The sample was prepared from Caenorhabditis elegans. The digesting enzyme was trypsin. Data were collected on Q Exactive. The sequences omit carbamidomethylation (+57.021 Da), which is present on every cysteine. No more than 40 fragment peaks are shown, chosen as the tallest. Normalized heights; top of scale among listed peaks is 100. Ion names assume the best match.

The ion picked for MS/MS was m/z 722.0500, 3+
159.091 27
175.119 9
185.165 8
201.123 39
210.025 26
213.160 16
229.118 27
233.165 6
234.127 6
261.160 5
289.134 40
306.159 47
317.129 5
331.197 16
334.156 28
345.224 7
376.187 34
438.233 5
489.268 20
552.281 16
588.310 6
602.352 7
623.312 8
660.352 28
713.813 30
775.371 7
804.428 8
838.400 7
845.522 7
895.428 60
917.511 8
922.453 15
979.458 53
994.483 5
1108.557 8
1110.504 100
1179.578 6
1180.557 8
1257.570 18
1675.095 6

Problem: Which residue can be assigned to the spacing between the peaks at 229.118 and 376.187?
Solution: Difference 147.069, in line with phenylalanine (F) (residue mass 147.068).

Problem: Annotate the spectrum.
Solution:
438.233	y3 +YQK
552.281	y4 +N
623.312	y5 +A
838.400	y7 +SQ
895.428	y8 +G
994.483	y9 +V
1108.557	y10 +N
1179.578	y11 +A
229.118	b2 +DI
376.187	b3 +F
489.268	b4 +L
602.352	b5 +I
201.123	a2

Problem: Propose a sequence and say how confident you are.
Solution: DIFLIVNGLANVGSQANYQK [high]
Looks chimeric with: WFMGFDWEGLR, charge 2, m/z 722.33; its peaks: y1 175.119, b2 334.156, y3 345.224, y6 775.371, y8 979.458, y9 1110.504, y10 1257.570